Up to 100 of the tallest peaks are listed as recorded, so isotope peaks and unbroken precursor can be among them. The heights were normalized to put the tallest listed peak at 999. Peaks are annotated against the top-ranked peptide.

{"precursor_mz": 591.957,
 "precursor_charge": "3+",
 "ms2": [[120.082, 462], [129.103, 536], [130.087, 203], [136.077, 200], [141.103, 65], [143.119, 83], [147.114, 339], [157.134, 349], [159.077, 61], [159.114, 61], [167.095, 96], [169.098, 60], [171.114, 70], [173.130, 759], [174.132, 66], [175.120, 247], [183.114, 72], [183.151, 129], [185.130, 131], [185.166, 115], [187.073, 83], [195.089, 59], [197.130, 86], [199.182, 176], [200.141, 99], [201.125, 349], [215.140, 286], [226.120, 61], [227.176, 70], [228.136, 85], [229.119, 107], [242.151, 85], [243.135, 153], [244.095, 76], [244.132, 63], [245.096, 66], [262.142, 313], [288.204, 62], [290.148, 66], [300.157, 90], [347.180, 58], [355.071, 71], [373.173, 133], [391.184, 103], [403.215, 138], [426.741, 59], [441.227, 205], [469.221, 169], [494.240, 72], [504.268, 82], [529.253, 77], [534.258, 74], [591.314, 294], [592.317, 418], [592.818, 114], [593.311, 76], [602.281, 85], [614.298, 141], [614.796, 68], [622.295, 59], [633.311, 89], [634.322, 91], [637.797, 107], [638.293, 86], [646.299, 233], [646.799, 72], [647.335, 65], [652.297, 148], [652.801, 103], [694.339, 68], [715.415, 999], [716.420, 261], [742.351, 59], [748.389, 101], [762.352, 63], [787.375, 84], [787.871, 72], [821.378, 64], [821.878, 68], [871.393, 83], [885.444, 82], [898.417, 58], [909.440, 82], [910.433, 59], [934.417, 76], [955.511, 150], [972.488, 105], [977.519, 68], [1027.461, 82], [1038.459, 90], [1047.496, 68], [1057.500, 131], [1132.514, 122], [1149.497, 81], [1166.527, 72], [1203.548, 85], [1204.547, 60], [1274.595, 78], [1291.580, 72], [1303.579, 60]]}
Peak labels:
- 175.120: y1
- 403.215: y3
- 534.258: y4
- 647.335: y5
- 748.389: y6
- 885.444: y7
- 972.488: y8
- 1132.514: y9
- 1203.548: y10
- 602.281: y10++
- 1274.595: y11
- 637.797: y11++
- 694.339: y12++
- 787.375: y14++
- 201.125: b2
- 183.114: b2-H2O
- 871.393: b9-H2O
- 173.130: a2
- 300.157: int GEI
- 174.132: a2 13C
- 638.293: y11++ 13C
- 787.871: y14++ 13C
- 1204.547: y10 13C
Putative IDs: {"TVGEIAAC[+57.0215]SHTLMPMR": "high, 99%"}
Elemental formula: C73H124N22O23S3
Calculated monoisotopic mass: 1772.8372 Da
Intensity explained: 23%
Bonds covered: 12 of 15
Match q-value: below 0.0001
Protein: 12-oxophytodienoate reductase 2 (OPR2, Q8GYB8)
Residues whose order the peaks leave open: T1-V2, G3-E4, P14-M15

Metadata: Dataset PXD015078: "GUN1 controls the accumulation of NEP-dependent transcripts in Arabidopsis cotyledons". Sample source (organism): Arabidopsis thaliana. Recorded for this sample: strain: Col-0; genotype: wild type; material: seedlings (cotyledons); treatment: lincomycin; time: 6 days after sowing; extract: soluble protein fraction. Protease for the digest: trypsin. Which instrument? Q Exactive.